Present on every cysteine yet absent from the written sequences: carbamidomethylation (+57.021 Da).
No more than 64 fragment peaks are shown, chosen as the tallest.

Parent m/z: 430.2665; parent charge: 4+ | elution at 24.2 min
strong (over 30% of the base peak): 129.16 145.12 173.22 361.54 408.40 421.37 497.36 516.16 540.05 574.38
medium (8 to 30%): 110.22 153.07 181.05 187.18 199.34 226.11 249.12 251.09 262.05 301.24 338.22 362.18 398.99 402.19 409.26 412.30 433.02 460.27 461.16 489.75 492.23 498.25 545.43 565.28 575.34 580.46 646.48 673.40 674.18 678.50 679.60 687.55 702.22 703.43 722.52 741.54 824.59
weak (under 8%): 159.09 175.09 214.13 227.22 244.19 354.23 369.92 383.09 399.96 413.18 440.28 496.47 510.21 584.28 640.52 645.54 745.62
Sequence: TAIREGLIAAPKPKPR 0.99
Formula: C77H136N24O20 | Monoisotopic mass: 1717.0363 Da | Mass error: +0.4 ppm | Intensity explained: 36% | Neutral mass: 1717.037 Da | Residues whose order the peaks leave open: I3-E5, G6-L7, P11-K12, P13-P15
Assignments:
m/z 145.12: a2+
m/z 173.22: b2+
m/z 175.09: y1+
m/z 408.40: b12+++
m/z 433.02: y8++
m/z 489.75: y9++ or b10-H2O++
m/z 497.36: y4+
m/z 516.16: y14+++
m/z 540.05: y15+++
m/z 574.38: y11++
m/z 722.52: y6+
m/z 741.54: b7+

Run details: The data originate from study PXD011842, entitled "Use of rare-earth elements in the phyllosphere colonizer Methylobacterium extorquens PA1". The sample comes from Methylorubrum extorquens PA1. Proteins were subjected to digestion with trypsin. Run on Orbitrap Fusion, fragmented with HCD. Expect fragment mass errors of up to 0.5 m/z.